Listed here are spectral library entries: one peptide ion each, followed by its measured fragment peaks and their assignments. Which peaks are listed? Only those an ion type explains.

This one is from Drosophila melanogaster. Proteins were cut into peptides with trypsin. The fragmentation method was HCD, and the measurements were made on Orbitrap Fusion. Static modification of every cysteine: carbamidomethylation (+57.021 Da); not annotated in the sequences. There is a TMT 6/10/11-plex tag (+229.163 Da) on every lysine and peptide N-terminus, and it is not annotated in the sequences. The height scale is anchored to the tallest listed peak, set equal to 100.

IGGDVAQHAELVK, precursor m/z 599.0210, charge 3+
(110.071 100) [immonium H]
(143.117 1) [VA-CO internal]
(171.112 1) [VA internal]
(181.108 7) [HA-CO internal]
(201.087 3) [AE internal]
(209.103 9) [HA internal]
(230.169 31) [whole tag]
(315.259 5) [a1]
(320.135 4) [HAE-H2O internal]
(338.145 3) [HAE internal]
(343.253 6) [b1]
(376.275 33) [y1]
(454.281 2) [y6-H2O 2+]
(457.297 3) [b3]
(475.344 20) [y2]
(495.767 2) [b8-NH3 2+]
(504.275 9) [b8 2+]
(539.795 9) [b9 2+]
(572.324 47) [b4]
(588.427 21) [y3]
(595.804 2) [b10-NH3 2+]
(604.315 9) [b10 2+]
(643.399 8) [a5]
(671.397 29) [b5]
(699.461 5) [y4-H2O]
(714.436 5) [a6]
(717.470 30) [y4]
(742.429 39) [b6]
(788.507 33) [y5]
(842.493 13) [a7]
(870.487 50) [b7]
(925.570 6) [y6]
Est. probability: 0.99

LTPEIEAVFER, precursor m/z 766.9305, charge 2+
(120.081 51) [immonium F]
(175.119 40) [y1]
(230.170 100) [whole tag]
(315.259 25) [a1]
(343.253 30) [b1]
(366.690 15) [y6-H2O 2+]
(444.302 13) [b2]
(469.232 6) [PEIE internal]
(540.266 6) [PEIEA internal]
(621.334 12) [y5]
(670.397 17) [b4]
(732.371 31) [y6-H2O]
(863.462 12) [y7]
(894.512 5) [b6-H2O]
(912.526 14) [b6]
(983.561 9) [b7]
(1089.557 40) [y9]
(1190.600 22) [y10]
Est. probability: 0.99

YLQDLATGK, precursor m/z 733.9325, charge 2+
(136.076 14) [immonium Y]
(230.170 100) [whole tag]
(357.176 10) [LQD internal]
(365.239 28) [a1]
(376.276 29) [y1]
(393.233 46) [b1]
(433.297 19) [y2]
(506.318 29) [b2]
(534.345 33) [y3]
(605.382 21) [y4]
(634.376 18) [b3]
(718.464 30) [y5]
(749.403 65) [b4]
(833.494 17) [y6]
(862.487 20) [b5]
(933.526 19) [b6]
(961.550 15) [y7]
(1074.635 23) [y8]
Est. probability: 0.99